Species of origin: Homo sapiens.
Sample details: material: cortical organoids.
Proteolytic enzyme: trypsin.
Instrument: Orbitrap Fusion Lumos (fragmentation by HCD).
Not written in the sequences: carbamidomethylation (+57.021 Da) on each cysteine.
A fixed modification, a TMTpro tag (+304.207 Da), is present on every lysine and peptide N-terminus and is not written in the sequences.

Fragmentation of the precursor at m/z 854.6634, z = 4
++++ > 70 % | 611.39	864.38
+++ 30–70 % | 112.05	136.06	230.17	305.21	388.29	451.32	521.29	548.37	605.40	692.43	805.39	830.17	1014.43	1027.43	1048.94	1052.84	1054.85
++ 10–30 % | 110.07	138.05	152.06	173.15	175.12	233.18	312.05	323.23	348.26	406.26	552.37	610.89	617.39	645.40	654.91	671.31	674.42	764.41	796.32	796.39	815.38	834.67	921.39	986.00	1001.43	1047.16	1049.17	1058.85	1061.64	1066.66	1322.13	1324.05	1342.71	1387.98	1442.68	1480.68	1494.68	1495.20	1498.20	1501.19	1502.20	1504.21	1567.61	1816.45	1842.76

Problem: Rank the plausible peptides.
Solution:
- TDCSSGDASRPSSDNADS[Phospho]PKSGPK [99%]

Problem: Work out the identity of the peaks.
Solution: 305.21 -> cleaved tag; 406.26 -> b1; 451.32 -> y1; 521.29 -> b2; 548.37 -> y2; 605.40 -> y3; 611.39 -> y6^2; 617.39 -> internal-PKS; 671.31 -> b10^2; 674.42 -> y4-H2O; 692.43 -> y4; 830.17 -> precursor-H3PO4^4; 864.38 -> b14^2; 921.39 -> b15^2; 1014.43 -> b17^2; 1027.43 -> b7; 1048.94 -> b18-H3PO4^2

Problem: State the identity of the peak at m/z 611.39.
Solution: The signal at m/z 611.39 corresponds to y6^2, namely the last 6 residues (PKSGPK), charge 2+.

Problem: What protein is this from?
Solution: Rho guanine nucleotide exchange factor 12 (ARHGEF12, Q9NZN5), residues 292 to 315.

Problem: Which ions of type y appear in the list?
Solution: y1, y2, y3, y4 and y6.

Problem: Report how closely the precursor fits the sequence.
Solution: The deviation from the calculated m/z of 854.6618 is +1.9 ppm.